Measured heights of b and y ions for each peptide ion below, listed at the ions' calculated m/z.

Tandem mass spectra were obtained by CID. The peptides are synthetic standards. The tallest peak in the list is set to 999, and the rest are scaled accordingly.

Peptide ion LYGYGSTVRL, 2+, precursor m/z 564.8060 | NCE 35
277.155 260 b(2)+
288.203 60 y(2)+
334.176 120 b(3)+
387.271 40 y(3)+
426.732 20 y(8)++
488.319 70 y(4)+
497.239 140 b(4)+
499.259 240 b(9)++
508.264 90 y(9)++
554.261 40 b(5)+
575.351 90 y(5)+
632.373 480 y(6)+
641.293 10 b(6)+
742.341 10 b(7)+
795.436 120 y(7)+
841.409 20 b(8)+
852.457 999 y(8)+
1015.521 50 y(9)+

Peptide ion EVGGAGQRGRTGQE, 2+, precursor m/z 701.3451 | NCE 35
434.188 10 y(4)+
484.755 80 b(10)++
494.750 20 y(9)++
530.268 20 y(10)++
535.279 20 b(11)++
558.779 40 y(11)++
563.789 50 b(12)++
587.290 60 y(12)++
590.289 10 y(5)+
627.819 280 b(13)++
636.824 999 y(13)++
647.311 140 y(6)+
755.379 50 b(8)+

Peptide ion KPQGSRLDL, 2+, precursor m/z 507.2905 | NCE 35
226.155 100 b(2)+
327.688 20 b(6)++
354.214 20 b(3)+
384.230 20 b(7)++
394.717 20 y(7)++
441.743 629 b(8)++
443.243 679 y(8)++
498.267 999 b(5)+
603.346 10 y(5)+
660.367 200 y(6)+
788.426 190 y(7)+
885.479 320 y(8)+

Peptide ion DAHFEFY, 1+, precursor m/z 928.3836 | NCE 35
324.130 140 b(3)+
329.150 20 y(2)+
471.199 200 b(4)+
600.241 589 b(5)+
605.261 20 y(4)+
742.320 210 y(5)+
747.310 999 b(6)+
813.357 60 y(6)+

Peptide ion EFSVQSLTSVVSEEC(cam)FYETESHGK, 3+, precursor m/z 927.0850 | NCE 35
428.225 20 y(4)+
463.219 10 b(4)+
591.277 20 b(5)+
658.315 20 y(6)+
678.309 30 b(6)+
693.785 20 y(11)++
758.306 30 y(12)++
787.358 30 y(7)+
791.393 30 b(7)+
801.822 190 y(13)++
851.357 210 y(14)++
892.441 30 b(8)+
900.891 110 y(15)++
944.407 270 y(16)++
950.421 20 y(8)+
994.931 599 y(17)++
1051.473 290 y(18)++
1094.989 999 y(19)++
1159.018 979 y(20)++
1177.610 10 b(11)+
1208.552 140 y(21)++
1252.068 290 y(22)++
1257.521 20 y(10)+
1288.560 10 b(22)++

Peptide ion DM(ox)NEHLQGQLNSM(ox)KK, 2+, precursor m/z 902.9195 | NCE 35
506.155 64 b(4)+
509.275 64 y(4)+
623.318 128 y(5)+
643.214 149 b(5)+
650.346 106 y(11)++
692.302 191 b(12)++
714.867 42 y(12)++
736.402 85 y(6)+
756.298 361 b(6)+
765.819 42 b(13)++
771.888 234 y(13)++
829.867 489 b(14)++
845.406 999 y(14)++
864.461 42 y(7)+
884.357 531 b(7)+
921.482 340 y(8)+
941.378 42 b(8)+
1049.541 213 y(9)+
1069.437 170 b(9)+
1162.625 170 y(10)+
1182.521 149 b(10)+
1296.564 106 b(11)+
1299.684 128 y(11)+
1383.596 64 b(12)+
1530.631 21 b(13)+

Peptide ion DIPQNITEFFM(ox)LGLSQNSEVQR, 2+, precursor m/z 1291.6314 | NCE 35
402.246 10 y(3)+
618.321 30 y(5)+
681.357 20 b(6)+
732.363 40 y(6)+
860.422 50 y(7)+
911.447 30 b(8)+
947.454 180 y(8)+
1058.515 30 b(9)+
1060.538 30 y(9)+
1065.020 10 y(18)++
1117.560 190 y(10)+
1177.576 999 y(20)++
1205.584 40 b(10)+
1230.644 100 y(11)+
1352.619 40 b(11)+
1377.679 100 y(12)+
1465.703 70 b(12)+
1522.725 20 b(13)+
1524.748 80 y(13)+
1635.809 60 b(14)+
1671.816 60 y(14)+
1722.841 30 b(15)+
1800.859 30 y(15)+
1901.906 50 y(16)+

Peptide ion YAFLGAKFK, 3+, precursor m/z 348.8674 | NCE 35
147.113 40 y(1)+
235.108 130 b(2)+
275.671 20 y(5)++
332.213 70 y(6)++
405.747 999 y(7)++
441.266 889 y(8)++
550.335 100 y(5)+
552.282 10 b(5)+
663.419 30 y(6)+

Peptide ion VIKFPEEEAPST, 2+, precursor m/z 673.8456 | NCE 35
207.098 10 y(2)+
213.160 70 b(2)+
304.150 529 y(3)+
341.255 140 b(3)+
357.713 20 b(6)++
375.187 120 y(4)+
422.234 10 b(7)++
486.755 40 b(8)++
488.323 280 b(4)+
504.230 50 y(5)+
522.274 40 b(9)++
567.769 120 y(10)++
570.800 100 b(10)++
585.376 70 b(5)+
614.316 569 b(11)++
624.311 140 y(11)++
633.273 130 y(6)+
714.419 100 b(6)+
762.315 40 y(7)+
843.461 120 b(7)+
859.368 410 y(8)+
972.504 290 b(8)+
1006.436 749 y(9)+
1043.541 999 b(9)+
1134.531 450 y(10)+
1227.626 20 b(11)+
1247.615 10 y(11)+

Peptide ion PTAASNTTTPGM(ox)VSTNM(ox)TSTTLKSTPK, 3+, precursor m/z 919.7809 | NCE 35
270.145 20 b(3)+
341.182 70 b(4)+
345.213 20 y(3)+
428.214 50 b(5)+
432.245 30 y(4)+
532.303 10 y(10)++
542.257 50 b(6)+
560.340 50 y(5)+
605.821 20 y(11)++
643.305 40 b(7)+
662.842 50 y(12)++
673.424 30 y(6)+
713.366 60 y(13)++
744.352 40 b(8)+
756.882 130 y(14)++
774.472 70 y(7)+
806.417 40 y(15)++
845.400 110 b(9)+
875.520 80 y(8)+
908.445 340 y(17)++
942.453 20 b(10)+
956.971 999 y(18)++
962.552 50 y(9)+
999.474 40 b(11)+
1007.495 420 y(19)++
1058.019 559 y(20)++
1063.599 60 y(10)+
1108.543 300 y(21)++
1146.510 30 b(12)+
1165.564 300 y(22)++
1207.065 20 b(24)++
1209.080 480 y(23)++
1210.635 420 y(11)+
1244.599 200 y(24)++
1245.578 190 b(13)+
1257.589 20 b(25)++
1280.117 240 y(25)++
1324.678 30 y(12)+
1330.641 50 y(26)++
1332.610 30 b(14)+
1425.725 20 y(13)+
1512.757 20 y(14)+

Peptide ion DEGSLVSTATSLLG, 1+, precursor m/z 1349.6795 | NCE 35
561.324 11 y(6)+
601.283 11 b(6)+
688.315 22 b(7)+
749.404 54 y(8)+
789.362 43 b(8)+
860.400 76 b(9)+
961.447 87 b(10)+
1048.479 76 b(11)+
1105.610 11 y(12)+
1161.563 423 b(12)+
1274.647 999 b(13)+

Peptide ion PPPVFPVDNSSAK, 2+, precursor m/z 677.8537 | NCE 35
391.234 40 b(4)+
392.214 10 y(4)+
409.206 20 y(8)++
482.740 80 y(9)++
506.257 130 y(5)+
538.302 110 b(5)+
580.801 250 y(11)++
621.284 20 y(6)+
629.327 999 y(12)++
720.352 10 y(7)+
734.424 10 b(7)+
817.405 400 y(8)+
849.451 110 b(8)+
964.473 230 y(9)+
1063.542 30 y(10)+
1160.595 320 y(11)+
1208.595 20 b(12)+
1257.647 20 y(12)+